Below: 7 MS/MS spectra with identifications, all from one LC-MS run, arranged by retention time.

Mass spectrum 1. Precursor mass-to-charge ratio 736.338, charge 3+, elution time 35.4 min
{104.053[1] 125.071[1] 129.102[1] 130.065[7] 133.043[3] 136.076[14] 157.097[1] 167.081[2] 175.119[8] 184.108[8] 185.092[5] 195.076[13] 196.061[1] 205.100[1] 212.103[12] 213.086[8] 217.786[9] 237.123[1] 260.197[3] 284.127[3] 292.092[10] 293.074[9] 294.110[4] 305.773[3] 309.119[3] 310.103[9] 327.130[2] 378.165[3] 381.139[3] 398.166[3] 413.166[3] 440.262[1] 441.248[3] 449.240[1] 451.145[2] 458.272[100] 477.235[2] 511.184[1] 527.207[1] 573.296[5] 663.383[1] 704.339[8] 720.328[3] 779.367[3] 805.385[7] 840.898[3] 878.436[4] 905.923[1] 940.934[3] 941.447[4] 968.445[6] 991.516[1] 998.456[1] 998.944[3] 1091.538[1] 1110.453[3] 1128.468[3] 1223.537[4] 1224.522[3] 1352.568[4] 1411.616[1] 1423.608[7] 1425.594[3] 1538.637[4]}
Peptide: NPDAEIRPWC(cam)YTMDPSVR 99%
Calculated mass: 2205.9936 Da
Share of listed intensity explained: 70%
Interpreted peaks: imm M (104.053); imm C(cam) (133.043); imm Y (136.076); int PS-CO (157.097); int PS-H2O (167.081); y(1) (175.119); a(2) (184.108); int PS (185.092); b(2)-NH3 (195.076); b(2) (212.103); int PD (213.086); b(3)-H2O (309.119); b(3)-NH3 (310.103); b(3) (327.130); b(4)-NH3 (381.139); b(4) (398.166); int PDAE (413.166); y(4)-H2O (440.262); y(4)-NH3 (441.248); y(4) (458.272); int YTMD (511.184); b(5) (527.207); y(5) (573.296); y(6) (704.339); b(7)-NH3 (779.367); y(7) (805.385); y(13)++ (840.898); y(15)++ (940.934); y(8) (968.445); y(16)++ (998.456); y(9)-H2O (1110.453); y(9) (1128.468); y(11) (1411.616)

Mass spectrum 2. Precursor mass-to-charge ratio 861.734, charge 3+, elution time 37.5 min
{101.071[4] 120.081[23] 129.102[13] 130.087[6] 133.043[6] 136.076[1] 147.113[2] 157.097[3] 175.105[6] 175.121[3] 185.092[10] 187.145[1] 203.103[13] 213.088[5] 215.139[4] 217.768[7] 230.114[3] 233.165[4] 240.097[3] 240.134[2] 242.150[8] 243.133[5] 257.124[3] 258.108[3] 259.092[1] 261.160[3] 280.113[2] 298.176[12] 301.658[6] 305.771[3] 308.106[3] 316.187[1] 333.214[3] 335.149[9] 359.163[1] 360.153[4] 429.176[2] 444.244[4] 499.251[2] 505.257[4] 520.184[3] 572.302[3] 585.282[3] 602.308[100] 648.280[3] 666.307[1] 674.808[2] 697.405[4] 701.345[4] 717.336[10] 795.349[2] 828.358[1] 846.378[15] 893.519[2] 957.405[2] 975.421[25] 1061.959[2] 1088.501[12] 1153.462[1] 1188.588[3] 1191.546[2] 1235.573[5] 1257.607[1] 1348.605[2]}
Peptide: TTLQQEKPDFC(cam)FLEEDPGIC(cam)R 99%
Calculated mass: 2582.1781 Da
Share of listed intensity explained: 85%
Interpreted peaks: imm Q (101.071); imm F (120.081); imm C(cam) (133.043); a(2) (175.105); y(1) (175.121); b(2)-H2O (185.092); int TL-CO (187.145); b(2) (203.103); int PD (213.088); int TL (215.139); int QE-CO (230.114); int FL-CO (233.165); int QE-H2O (240.097); int LQ (242.150); int LE (243.133); int QQ (257.124); int QE (258.108); int EE (259.092); int FL (261.160); int FC(cam)-CO (280.113); b(3)-H2O (298.176); y(5)++ (301.658); int FC(cam) (308.106); b(3) (316.187); y(2) (335.149); int PDF (360.153); b(4) (444.244); int LQQE (499.251); y(4) (505.257); int PDFC(cam) (520.184); b(5) (572.302); y(5)-NH3 (585.282); y(5) (602.308); b(11)-NH3++ (666.307); b(11)++ (674.808); b(6) (701.345); y(6) (717.336); y(7) (846.378); y(8)-H2O (957.405); y(8) (975.421); y(17)-NH3++ (1061.959); y(9) (1088.501); b(10) (1188.588); y(10) (1235.573)

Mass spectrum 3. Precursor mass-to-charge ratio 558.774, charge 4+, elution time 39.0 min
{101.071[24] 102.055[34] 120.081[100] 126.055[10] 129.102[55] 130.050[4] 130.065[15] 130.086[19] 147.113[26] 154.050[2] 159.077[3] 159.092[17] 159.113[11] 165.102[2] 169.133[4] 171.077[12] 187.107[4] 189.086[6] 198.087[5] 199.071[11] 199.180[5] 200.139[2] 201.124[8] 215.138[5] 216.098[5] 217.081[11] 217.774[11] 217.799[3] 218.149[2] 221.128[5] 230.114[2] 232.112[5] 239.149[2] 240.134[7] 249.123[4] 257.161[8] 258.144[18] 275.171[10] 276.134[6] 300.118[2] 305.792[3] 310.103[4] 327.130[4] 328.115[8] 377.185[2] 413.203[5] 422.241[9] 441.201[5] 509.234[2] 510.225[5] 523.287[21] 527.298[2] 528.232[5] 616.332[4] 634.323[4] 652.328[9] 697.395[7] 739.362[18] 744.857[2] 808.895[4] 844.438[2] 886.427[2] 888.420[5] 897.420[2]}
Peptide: QSELSAKMREWFSETFQK 99%
Calculated mass: 2231.0681 Da
Share of listed intensity explained: 76%
Interpreted peaks: a(1) (101.071); imm E (102.055); imm F (120.081); y(1)-H2O (129.102); y(1)-NH3 (130.086); y(1) (147.113); int SA (159.077); imm W (159.092); int SE-CO (189.086); b(2)-H2O (198.087); b(2)-NH3 (199.071); int AK (200.139); int LS (201.124); b(2) (216.098); int SE (217.081); int TF-CO (221.128); int TF (249.123); y(2)-H2O (257.161); y(2)-NH3 (258.144); y(2) (275.171); int FQ (276.134); b(3)-H2O (327.130); b(3)-NH3 (328.115); int TFQ (377.185); y(3) (422.241); b(4)-NH3 (441.201); y(4) (523.287); b(5)-NH3 (528.232); y(5)-H2O (634.323); y(5) (652.328); y(6) (739.362); y(11)++ (744.857); y(12)++ (808.895); y(7) (886.427); b(15)-NH3++ (897.420)

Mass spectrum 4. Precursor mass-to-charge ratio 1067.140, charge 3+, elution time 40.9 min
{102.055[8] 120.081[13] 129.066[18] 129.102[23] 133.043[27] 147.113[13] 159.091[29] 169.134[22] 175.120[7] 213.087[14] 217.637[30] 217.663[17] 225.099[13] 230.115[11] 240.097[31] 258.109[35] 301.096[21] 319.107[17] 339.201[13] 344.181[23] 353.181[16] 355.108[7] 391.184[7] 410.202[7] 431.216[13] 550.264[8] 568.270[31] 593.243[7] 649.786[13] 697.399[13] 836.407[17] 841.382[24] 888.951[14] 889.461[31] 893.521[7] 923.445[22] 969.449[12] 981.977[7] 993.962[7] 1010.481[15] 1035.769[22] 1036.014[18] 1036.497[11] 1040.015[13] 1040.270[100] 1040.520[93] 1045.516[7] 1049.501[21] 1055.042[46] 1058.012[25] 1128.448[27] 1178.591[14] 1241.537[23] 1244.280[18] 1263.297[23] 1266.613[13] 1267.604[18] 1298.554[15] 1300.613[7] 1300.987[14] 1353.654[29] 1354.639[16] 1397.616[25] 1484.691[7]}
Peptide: GWDAHTTC(cam)QALGVC(cam)GTMSSPLQC(cam)IHSPDL 90%
Calculated mass: 3198.3991 Da
Share of listed intensity explained: 30%
Interpreted peaks: imm C(cam) (133.043); imm W (159.091); int C(cam)GT-H2O (301.096); int C(cam)GT (319.107); int PLQ (339.201); y(3) (344.181); y(4) (431.216); y(5)-H2O (550.264); y(5) (568.270); b(12)++ (649.786); y(7) (841.382); y(8) (969.449); y(19)++ (1036.497); b(10) (1128.448); b(11) (1241.537); y(11) (1266.613); b(12) (1298.554); y(12) (1353.654); b(13) (1397.616); y(13) (1484.691)

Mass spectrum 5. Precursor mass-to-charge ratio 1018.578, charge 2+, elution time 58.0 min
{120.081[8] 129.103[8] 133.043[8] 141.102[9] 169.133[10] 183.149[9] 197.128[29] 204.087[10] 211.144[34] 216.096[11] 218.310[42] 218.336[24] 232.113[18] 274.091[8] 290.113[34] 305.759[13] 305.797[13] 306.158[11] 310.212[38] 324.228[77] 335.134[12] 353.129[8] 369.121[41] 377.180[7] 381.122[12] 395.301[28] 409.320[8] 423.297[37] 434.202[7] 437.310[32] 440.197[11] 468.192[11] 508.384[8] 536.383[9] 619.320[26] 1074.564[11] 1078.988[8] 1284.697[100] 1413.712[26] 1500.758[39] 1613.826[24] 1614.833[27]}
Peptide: VPLLLSEPINIIDALEMR 90%
Calculated mass: 2035.1387 Da
Share of listed intensity explained: 56%
Interpreted peaks: a(2) (169.133); b(2) (197.128); y(2) (306.158); b(3) (310.212); int PLL (324.228); a(4) (395.301); b(4) (423.297); int PLLL (437.310); a(5) (508.384); b(5) (536.383); y(5) (619.320); y(9) (1074.564); y(11) (1284.697); y(13) (1500.758); y(14) (1613.826); y(14) M+1 (1614.833)

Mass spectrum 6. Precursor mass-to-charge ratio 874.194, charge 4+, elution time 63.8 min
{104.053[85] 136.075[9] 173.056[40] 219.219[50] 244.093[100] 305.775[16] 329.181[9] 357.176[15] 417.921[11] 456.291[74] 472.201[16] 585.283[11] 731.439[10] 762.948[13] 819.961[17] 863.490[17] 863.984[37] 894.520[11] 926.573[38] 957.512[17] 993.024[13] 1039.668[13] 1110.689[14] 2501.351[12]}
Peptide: DGAIDLGYDLLMTMAGMSGGPM(ox)GLAISAALKPALR 90%
Calculated mass: 3492.7489 Da
Share of listed intensity explained: 78%
Interpreted peaks: imm M (104.053); imm Y (136.075); b(2) (173.056); b(3) (244.093); a(4) (329.181); b(4) (357.176); y(4) (456.291); b(5) (472.201); b(6) (585.283); y(15)++ (762.948); y(17)++ (819.961); y(18)++ (863.490); y(9) (926.573); y(20)++ (957.512); y(21)++ (993.024); y(10) (1039.668); y(11) (1110.689)

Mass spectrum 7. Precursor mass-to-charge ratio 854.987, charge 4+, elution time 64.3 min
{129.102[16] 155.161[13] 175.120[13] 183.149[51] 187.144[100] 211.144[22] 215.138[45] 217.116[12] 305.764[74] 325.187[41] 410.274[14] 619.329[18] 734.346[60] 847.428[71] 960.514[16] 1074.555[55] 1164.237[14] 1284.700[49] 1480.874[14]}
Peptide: TLADLTLLDSPIKVPLLLSEPINIIDALEMR 90%
Calculated mass: 3415.9252 Da
Share of listed intensity explained: 80%
Interpreted peaks: y(1) (175.120); int PI-CO (183.149); a(2) (187.144); int PI (211.144); b(2) (215.138); int PIN (325.187); y(5) (619.329); y(6) (734.346); y(7) (847.428); y(8) (960.514); y(9) (1074.555); y(11) (1284.700); b(14) (1480.874)

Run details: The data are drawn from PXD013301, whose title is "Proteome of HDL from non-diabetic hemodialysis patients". Organism of origin: Homo sapiens. Sample conditions: material: HDL from plasma; clinical group: hemodialysis, non-diabetic. Proteins were proteolysed with trypsin. MS used: Q Exactive.